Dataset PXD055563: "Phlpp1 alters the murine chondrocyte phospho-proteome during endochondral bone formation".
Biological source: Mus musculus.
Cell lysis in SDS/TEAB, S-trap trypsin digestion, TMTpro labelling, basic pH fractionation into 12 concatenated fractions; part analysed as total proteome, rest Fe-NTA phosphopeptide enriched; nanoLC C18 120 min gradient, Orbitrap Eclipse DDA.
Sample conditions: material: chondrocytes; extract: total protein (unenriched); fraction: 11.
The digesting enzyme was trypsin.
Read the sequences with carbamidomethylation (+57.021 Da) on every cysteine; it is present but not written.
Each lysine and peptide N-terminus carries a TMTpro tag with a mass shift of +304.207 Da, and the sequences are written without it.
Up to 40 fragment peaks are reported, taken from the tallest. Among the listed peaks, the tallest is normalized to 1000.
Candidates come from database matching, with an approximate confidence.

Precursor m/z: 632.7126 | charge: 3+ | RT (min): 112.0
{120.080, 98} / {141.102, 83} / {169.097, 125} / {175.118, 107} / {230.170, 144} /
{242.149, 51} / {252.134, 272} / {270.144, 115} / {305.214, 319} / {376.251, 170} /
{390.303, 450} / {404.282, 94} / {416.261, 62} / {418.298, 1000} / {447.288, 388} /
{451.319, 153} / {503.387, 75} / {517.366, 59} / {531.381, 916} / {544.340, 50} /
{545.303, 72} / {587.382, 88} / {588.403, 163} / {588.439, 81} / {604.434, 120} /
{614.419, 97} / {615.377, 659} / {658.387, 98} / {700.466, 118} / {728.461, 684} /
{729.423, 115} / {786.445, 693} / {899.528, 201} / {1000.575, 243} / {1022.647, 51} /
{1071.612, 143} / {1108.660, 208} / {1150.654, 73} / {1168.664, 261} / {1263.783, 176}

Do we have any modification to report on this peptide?
Negative.

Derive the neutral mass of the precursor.
1895.116 Da, from (m/z − 1.00728) × 3.

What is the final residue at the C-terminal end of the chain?
Arginine [R].

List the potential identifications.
{"AAPALPATLGALEQLR": 0.99}

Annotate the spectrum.
175.118 → y1
416.261 → y3
545.303 → y4
658.387 → y5
729.423 → y6
786.445 → y7
899.528 → y8
1000.575 → y9
1071.612 → y10
1168.664 → y11
376.251 → b1
447.288 → b2
544.340 → b3
615.377 → b4
728.461 → b5
1150.654 → y11-H2O
587.382 → a4
700.466 → a5
141.102 → AP-CO internal
169.097 → AP internal
242.149 → QL internal
252.134 → PAT-H2O internal
270.144 → PAT internal
305.214 → whole tag

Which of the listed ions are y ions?
y1, y3, y4, y5, y6, y7, y8, y9, y10 and y11.

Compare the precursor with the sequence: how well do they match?
A theoretical m/z of 632.7128 puts the error at -0.3 ppm.

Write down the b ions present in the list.
b1, b2, b3, b4 and b5.

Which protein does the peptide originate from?
Procollagen galactosyltransferase 1 (Colgalt1, Q8K297), residues 58 to 73.